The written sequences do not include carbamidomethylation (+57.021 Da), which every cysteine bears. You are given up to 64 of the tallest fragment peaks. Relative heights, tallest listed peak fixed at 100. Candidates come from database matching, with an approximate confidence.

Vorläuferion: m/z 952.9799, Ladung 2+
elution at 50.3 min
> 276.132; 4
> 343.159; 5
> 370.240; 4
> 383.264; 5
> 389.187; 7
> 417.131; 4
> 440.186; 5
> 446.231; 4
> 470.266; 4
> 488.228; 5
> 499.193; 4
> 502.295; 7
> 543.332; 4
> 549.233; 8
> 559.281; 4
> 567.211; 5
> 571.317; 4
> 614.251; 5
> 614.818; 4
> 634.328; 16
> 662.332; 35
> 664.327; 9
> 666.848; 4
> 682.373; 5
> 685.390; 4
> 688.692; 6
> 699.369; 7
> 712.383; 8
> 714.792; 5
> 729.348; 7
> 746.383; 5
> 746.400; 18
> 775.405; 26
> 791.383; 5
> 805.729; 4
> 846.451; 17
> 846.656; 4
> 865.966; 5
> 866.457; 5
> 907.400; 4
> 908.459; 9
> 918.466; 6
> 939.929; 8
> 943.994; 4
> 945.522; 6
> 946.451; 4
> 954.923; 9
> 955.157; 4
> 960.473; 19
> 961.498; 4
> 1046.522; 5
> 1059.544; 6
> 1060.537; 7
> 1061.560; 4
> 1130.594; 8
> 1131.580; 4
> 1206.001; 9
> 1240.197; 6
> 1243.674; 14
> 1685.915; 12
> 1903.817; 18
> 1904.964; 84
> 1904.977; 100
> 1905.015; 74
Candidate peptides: {"AFGASDIIAVDVQDDKLQ": 0.90}
PTMs: none; Mass error: -3.9 ppm; Intensity explained: 40%; Bond coverage: 8 of 17; Order not shown by the fragments: A1-G3, A4-D6, Q13-Q18
Assignments: 276.132 is b3 | 549.233 is b6 | 634.328 is a7 | 662.332 is b7 | 729.348 is y6-NH3 | 746.383 is y6 | 775.405 is b8 | 846.451 is b9 | 908.459 is y17-H2O(2+) | 943.994 is precursor-H2O(2+) | 945.522 is b10 | 960.473 is y8 | 1059.544 is y9 | 1060.537 is b11 | 1130.594 is y10 | 1243.674 is y11 | 1904.977 is precursor

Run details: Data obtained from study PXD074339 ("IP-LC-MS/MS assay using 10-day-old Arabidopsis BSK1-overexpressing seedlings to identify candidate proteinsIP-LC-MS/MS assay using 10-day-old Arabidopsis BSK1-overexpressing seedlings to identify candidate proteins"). The sample derives from Arabidopsis thaliana. Recorded for this sample: material: seedlings; time: 10 days; extract: anti-GFP immunoprecipitation. Proteins were subjected to digestion with trypsin. The instrument was timsTOF Pro, and the fragmentation method was CID.